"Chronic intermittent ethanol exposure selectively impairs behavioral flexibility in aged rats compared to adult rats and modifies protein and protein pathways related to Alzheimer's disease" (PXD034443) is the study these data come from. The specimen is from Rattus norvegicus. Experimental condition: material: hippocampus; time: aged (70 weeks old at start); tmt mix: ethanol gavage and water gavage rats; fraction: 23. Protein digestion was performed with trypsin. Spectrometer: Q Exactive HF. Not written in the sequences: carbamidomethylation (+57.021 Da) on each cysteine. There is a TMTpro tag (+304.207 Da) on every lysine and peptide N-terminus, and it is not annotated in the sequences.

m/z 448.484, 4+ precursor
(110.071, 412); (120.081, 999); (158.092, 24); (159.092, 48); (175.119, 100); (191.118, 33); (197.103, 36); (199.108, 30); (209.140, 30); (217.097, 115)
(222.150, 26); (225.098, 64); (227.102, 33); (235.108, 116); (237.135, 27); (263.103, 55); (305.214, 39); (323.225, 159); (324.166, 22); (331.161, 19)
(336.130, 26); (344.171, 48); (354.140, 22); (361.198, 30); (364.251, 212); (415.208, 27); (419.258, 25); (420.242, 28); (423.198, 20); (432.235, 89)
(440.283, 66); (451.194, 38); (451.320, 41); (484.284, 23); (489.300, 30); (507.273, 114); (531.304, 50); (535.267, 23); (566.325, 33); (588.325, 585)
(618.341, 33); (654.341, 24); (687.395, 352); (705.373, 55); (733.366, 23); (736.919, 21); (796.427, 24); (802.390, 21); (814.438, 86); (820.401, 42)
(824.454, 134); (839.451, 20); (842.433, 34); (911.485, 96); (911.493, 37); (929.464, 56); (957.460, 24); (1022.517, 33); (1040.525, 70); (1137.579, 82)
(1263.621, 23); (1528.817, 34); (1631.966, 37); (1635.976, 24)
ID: FDSPESHVGVAWR 0.99
Calculated mass: 1789.9072 Da
Source protein: Cystathionine beta-synthase (Cbs, P32232)
Residues: 194-206
Protein's organism: Rattus norvegicus
Observed mass: 1789.907 Da
Residues whose order the peaks leave open: F1-S3
Peak labels:
175.119 → y1
361.198 → y2
432.235 → y3
531.304 → y4
588.325 → y5
687.395 → y6
824.454 → y7
911.485 → y8
1040.525 → y9
1137.579 → y10
654.341 → b3
158.092 → y1-NH3
344.171 → y2-NH3
415.208 → y3-NH3
1022.517 → y9-H2O
197.103 → internal SH-CO
199.108 → internal PE-CO
209.140 → internal HV-CO
225.098 → internal SH
227.102 → internal PE
237.135 → internal HV
324.166 → internal SHV
336.130 → internal ESH-H2O
354.140 → internal ESH
451.194 → internal PESH
110.071 → immonium H
120.081 → immonium F
159.092 → immonium W
305.214 → cleaved tag